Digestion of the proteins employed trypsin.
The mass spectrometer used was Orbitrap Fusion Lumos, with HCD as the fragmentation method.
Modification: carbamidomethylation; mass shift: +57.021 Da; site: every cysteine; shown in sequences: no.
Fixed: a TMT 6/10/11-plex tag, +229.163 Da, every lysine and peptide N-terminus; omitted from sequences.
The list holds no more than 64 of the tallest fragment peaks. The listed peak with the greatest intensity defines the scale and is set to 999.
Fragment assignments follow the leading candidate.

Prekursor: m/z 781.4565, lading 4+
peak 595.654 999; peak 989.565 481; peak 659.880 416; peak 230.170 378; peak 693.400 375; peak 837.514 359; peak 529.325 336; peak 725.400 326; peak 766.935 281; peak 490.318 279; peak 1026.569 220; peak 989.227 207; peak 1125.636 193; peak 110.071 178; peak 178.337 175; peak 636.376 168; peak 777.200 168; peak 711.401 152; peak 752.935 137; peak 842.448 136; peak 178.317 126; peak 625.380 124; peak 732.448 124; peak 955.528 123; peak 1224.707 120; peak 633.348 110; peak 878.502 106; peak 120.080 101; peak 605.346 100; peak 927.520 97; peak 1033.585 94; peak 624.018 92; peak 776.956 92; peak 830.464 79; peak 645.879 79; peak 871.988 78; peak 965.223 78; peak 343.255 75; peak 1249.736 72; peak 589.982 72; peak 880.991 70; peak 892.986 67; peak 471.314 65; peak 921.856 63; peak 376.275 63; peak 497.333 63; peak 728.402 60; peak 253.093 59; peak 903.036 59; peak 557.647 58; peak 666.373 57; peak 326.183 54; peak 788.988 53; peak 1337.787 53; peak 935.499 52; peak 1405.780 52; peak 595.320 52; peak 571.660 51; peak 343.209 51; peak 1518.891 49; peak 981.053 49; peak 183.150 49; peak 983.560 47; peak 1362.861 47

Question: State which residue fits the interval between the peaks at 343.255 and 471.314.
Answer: The gap comes to 128.059. The residue that fits is glutamine (Q), residue mass 128.059.

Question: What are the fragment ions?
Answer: y1 (376.275), y3 (490.318), y4 (605.346), y8²⁺ (625.380), y10²⁺ (732.448), y11²⁺ (788.988), y12²⁺ (837.514), y13²⁺ (903.036), y15²⁺ (1033.585), y20³⁺ (927.520), b1 (343.255), b2 (471.314), b6²⁺ (529.325), b8²⁺ (659.880), b9²⁺ (725.400), b11²⁺ (830.464), b12²⁺ (880.991), b14²⁺ (981.053), b18³⁺ (878.502), b12-H2O²⁺ (871.988), p-H2O⁴⁺ (776.956), p-NH3⁴⁺ (777.200), Imm-F (120.080), whole tag (230.170)

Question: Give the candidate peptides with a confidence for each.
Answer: LQGGKDFNMPLTISSLKDGGK (confident, 99%)